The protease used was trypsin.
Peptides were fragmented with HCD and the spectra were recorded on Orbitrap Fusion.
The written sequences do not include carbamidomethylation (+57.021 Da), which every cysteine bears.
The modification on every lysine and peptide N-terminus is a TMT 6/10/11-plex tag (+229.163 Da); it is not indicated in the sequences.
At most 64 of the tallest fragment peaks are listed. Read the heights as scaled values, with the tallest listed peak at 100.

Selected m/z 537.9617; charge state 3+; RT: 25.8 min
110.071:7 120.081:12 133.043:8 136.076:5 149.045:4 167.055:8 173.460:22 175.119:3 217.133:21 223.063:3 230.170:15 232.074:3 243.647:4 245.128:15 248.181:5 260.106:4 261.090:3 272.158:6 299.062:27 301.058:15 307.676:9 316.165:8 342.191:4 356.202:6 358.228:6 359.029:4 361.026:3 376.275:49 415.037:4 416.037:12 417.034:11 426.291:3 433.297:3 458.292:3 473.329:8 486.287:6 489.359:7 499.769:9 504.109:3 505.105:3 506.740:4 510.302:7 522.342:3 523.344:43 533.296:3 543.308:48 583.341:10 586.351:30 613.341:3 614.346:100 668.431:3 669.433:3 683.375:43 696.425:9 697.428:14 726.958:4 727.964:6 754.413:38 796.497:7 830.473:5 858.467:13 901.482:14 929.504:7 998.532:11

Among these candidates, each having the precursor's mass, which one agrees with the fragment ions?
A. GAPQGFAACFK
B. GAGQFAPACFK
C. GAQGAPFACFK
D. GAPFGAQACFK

Best fit: C

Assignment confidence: very high, 99%
Labelled peaks: 120.081 is imm. F, 133.043 is imm. C(cam), 217.133 is internal PF-CO, 230.170 is tag ion, 232.074 is internal AC, 245.128 is internal PF, 316.165 is internal APF, 342.191 is y3++, 358.228 is b2, 376.275 is y1, 458.292 is a3, 486.287 is b3, 499.769 is y6++, 523.344 is y2, 543.308 is b4, 586.351 is a5, 614.346 is b5, 683.375 is y3, 754.413 is y4, 830.473 is a7, 858.467 is b7, 901.482 is y5, 929.504 is b8, 998.532 is y6